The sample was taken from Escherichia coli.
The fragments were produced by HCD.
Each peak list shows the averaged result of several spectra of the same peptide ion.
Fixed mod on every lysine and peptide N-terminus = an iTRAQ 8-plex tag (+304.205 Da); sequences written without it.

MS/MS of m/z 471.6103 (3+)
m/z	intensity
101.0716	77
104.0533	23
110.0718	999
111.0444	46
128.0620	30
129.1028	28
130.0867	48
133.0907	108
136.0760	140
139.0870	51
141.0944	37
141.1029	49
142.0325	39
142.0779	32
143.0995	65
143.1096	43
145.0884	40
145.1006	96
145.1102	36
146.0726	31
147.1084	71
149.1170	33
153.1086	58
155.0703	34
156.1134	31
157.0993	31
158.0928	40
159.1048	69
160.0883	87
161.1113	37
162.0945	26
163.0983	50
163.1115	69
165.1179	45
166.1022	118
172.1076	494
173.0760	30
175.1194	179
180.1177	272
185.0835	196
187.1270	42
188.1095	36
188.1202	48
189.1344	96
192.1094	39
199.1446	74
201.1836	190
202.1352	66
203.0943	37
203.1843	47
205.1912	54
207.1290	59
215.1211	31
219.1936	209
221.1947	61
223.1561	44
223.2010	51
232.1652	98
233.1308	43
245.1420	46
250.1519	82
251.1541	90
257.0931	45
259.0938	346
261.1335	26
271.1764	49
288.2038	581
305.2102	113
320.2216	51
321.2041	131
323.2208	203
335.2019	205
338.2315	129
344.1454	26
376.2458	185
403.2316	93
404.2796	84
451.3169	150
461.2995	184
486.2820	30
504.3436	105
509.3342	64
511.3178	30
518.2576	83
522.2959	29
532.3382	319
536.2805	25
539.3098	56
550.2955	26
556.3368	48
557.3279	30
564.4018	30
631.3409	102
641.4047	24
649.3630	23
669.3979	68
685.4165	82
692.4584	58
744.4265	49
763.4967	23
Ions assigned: 175.1194 is y1+ +R | 288.2038 is y2+ +I | 403.2316 is y3+ +D | 518.2576 is y4+ +N(deam) | 631.3409 is y5+ +I | 744.4265 is y6+ +I | 404.2796 is b1+ +V | 461.2995 is b2+ +G | 532.3382 is b3+ +A | 669.3979 is b4+ +H | 335.2019 is b4++ | 158.0928 is y1-NH3+ | 271.1764 is y2-NH3+ | 504.3436 is a3+ | 641.4047 is a4+ | 344.1454 is internal IN(deam)D | 110.0718 is immonium H | 305.2102 is intact tag
Match: VGAHIIN(deam)DIR, firm
Modifications: deamidation on N7 | Formula: C55[13C]7H105N18[15N]O18 | Backbone bonds with an ion: 9 of 9 | Protein: Dihydropteroate synthase (folP, P0AC13) | Taxon: Escherichia coli | Residues whose order the peaks leave open: none